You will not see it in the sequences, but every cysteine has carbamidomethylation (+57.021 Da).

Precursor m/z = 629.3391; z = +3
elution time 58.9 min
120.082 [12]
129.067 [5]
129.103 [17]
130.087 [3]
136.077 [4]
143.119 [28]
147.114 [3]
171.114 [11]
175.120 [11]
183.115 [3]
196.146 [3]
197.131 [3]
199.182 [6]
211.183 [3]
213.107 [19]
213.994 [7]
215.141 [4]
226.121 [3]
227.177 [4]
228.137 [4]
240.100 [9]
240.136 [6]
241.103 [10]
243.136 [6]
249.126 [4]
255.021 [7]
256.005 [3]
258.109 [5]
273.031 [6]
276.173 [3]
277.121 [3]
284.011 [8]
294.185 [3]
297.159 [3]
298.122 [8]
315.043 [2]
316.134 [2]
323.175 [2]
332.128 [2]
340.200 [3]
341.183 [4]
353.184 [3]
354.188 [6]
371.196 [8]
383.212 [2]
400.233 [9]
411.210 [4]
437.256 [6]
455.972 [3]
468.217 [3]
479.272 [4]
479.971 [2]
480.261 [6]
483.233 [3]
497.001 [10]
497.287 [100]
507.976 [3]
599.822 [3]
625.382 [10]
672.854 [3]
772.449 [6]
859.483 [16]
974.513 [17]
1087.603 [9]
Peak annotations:
* 175.120 = y1 +R
* 400.233 = y3 +PQ
* 497.287 = y4 +P
* 625.382 = y5 +K
* 772.449 = y6 +F
* 859.483 = y7 +S
* 974.513 = y8 +D
* 1087.603 = y9 +I
* 672.854 = y11++ +EQ
* 316.134 = b2 +[Acetyl]-LC
* 479.272 = y4-H2O
* 480.261 = y4-NH3
* 599.822 = y10-NH3++
* 298.122 = b2-H2O
* 411.210 = b3-H2O
* 199.182 = internal LL-CO
* 215.141 = internal LE-CO
* 226.121 = internal PQ
* 227.177 = internal LL
* 240.100 = internal EQ-H2O
* 243.136 = internal LE
* 258.109 = internal EQ
* 276.173 = internal FK
* 323.175 = internal PPQ
* 353.184 = internal LEQ-H2O
* 371.196 = internal LEQ
* 120.082 = imm F
Peptide call: [Acetyl]-LCLLEQIDSFKPPQR
Assignment confidence: near certain, 99%
Formula: C84H136N22O25S | Theoretical neutral mass: 1884.9768 Da | Error: +9.9 ppm | Intensity explained: 56% | Bond coverage: 10 of 14 | Protein match: HBS1-like protein (HBS1L, Q9Y450) | Location: 468-482 | Observed mass: 1884.995 Da | Stretches of unproven order: L1-C2, E5-Q6, P13-Q14

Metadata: Taxonomy: Homo sapiens. Peptides were fragmented with HCD.